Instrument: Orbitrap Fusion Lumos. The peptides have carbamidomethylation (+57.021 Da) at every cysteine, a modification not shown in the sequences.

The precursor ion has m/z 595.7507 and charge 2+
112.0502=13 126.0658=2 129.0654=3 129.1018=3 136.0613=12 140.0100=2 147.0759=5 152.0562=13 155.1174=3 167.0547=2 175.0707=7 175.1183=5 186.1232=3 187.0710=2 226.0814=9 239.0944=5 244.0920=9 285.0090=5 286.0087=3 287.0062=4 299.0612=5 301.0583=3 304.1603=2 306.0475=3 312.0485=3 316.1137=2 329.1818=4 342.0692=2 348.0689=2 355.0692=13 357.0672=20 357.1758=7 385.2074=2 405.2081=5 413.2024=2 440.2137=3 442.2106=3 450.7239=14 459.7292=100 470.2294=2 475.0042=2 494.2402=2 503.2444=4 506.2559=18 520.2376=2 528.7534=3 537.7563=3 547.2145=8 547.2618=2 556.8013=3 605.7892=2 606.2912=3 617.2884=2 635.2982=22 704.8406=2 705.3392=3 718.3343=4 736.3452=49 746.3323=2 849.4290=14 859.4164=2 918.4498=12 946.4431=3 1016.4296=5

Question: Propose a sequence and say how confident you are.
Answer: {"SSS(+79.97)LTETTER": "99%"}

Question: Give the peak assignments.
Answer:
175.1183,y1
304.1603,y2
405.2081,y3
506.2559,y4
635.2982,y5
736.3452,y6
849.4290,y7
1016.4296,y8
175.0707,b2
342.0692,b3
617.2884,y5-H2O
718.3343,y6-H2O
918.4498,y8-H3PO4
459.7292,y8-H3PO4^2
503.2444,y9-H3PO4^2
244.0920,b3-H3PO4
357.1758,b4-H3PO4
147.0759,a2

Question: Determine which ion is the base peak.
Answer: The ion y8-H3PO4^2 accounts for m/z 459.7292: the last 8 residues (SLTETTER), charge 2+ after loss of phosphoric acid.

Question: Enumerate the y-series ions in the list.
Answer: y1, y2, y3, y4, y5, y6, y7 and y8.